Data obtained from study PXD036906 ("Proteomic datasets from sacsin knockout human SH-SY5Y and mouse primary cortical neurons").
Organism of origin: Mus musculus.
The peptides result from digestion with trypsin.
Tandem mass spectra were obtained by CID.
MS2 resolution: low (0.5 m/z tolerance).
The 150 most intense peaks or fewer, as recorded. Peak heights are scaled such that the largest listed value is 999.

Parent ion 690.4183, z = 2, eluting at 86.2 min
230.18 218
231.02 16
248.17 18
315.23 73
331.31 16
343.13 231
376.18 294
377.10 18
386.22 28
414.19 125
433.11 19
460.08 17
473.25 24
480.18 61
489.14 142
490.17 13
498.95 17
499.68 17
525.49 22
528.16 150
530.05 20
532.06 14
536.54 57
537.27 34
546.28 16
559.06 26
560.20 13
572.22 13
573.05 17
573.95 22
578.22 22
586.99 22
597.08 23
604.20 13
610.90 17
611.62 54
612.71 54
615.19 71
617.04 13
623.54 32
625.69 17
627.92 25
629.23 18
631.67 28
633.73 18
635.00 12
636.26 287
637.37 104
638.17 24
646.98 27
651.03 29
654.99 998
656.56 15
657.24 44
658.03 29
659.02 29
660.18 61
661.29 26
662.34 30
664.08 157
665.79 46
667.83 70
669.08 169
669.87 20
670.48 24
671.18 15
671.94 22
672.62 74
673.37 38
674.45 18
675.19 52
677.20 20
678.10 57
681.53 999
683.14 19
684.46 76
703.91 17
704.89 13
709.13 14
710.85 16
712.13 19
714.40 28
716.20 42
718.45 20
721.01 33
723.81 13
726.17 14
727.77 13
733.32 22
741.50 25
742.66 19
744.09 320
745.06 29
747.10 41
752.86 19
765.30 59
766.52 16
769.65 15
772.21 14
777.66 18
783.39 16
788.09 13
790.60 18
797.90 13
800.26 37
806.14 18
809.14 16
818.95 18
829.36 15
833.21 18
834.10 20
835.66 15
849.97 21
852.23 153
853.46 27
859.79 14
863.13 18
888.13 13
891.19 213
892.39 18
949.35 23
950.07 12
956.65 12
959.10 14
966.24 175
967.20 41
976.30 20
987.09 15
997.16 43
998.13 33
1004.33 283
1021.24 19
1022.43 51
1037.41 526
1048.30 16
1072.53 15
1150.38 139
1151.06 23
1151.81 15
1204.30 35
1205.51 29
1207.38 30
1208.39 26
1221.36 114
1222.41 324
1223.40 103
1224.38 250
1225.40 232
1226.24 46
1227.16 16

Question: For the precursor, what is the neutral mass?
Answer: 1378.822 Da, from (m/z − 1.00728) × 2.

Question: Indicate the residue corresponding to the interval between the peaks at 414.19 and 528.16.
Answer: Peak-to-peak difference 113.97; matches asparagine (N), residue mass 114.04.

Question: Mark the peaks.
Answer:
y1+: 376.18
y2+: 489.14
y3+: 636.26
y4+: 765.30
y5+: 852.23
y6+: 966.24
y7+: 1037.41
b1+: 343.13
b2+: 414.19
b3+: 528.16
b4+: 615.19
b5+: 744.09
b6+: 891.19
b7+: 1004.33
y6-NH3+: 949.35
b4-H2O+: 597.08
a2+: 386.22
prec-H2O++: 681.53
y1+ 13C: 377.10
y2+ 13C: 490.17
y3+ 13C: 637.37
b5+ 13C: 745.06
b6+ 13C: 892.39
y6+ 13C: 967.20

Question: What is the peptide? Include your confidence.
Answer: [+229.1629]-LANSEFLK[+229.1629]
Certainty: confident, 99%

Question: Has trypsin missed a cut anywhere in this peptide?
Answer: None.